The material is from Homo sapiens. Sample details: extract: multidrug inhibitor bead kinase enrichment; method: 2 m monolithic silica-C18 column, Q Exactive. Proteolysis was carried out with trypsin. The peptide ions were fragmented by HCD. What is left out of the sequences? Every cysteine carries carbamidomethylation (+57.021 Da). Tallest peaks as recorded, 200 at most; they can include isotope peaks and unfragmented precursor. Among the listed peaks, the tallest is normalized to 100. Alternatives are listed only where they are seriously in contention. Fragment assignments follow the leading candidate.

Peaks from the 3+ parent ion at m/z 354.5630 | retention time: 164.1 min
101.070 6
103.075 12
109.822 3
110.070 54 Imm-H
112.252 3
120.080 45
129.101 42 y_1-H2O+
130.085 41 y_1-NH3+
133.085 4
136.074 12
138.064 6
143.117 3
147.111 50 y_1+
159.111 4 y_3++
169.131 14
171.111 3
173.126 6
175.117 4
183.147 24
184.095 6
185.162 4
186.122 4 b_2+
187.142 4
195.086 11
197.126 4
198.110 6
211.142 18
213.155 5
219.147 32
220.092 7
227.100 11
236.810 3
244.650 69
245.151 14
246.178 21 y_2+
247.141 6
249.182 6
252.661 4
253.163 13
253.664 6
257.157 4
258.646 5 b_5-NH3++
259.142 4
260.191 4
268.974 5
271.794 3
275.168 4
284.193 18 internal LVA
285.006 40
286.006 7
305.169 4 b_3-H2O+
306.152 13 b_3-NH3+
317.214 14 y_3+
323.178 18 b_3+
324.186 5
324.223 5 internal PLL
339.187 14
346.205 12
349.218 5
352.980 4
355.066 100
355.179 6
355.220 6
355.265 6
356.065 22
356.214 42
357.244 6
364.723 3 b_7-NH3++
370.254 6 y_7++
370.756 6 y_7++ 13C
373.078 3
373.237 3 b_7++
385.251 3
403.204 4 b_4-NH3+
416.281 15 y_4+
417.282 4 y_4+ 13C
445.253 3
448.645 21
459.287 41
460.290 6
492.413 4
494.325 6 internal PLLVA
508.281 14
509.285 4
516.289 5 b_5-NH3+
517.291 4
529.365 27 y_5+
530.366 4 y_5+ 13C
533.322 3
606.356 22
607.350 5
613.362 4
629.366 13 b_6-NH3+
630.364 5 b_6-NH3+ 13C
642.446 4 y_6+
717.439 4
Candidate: KGHPLLVAVK
Confidence: confident
Chemical formula: C50H88N14O11 | Monoisotopic mass: 1060.6757 Da | From protein: Epithelial discoidin domain-containing receptor 1 (DDR1, Q08345) | Taxon: Homo sapiens | Order not shown by the fragments: K1-G2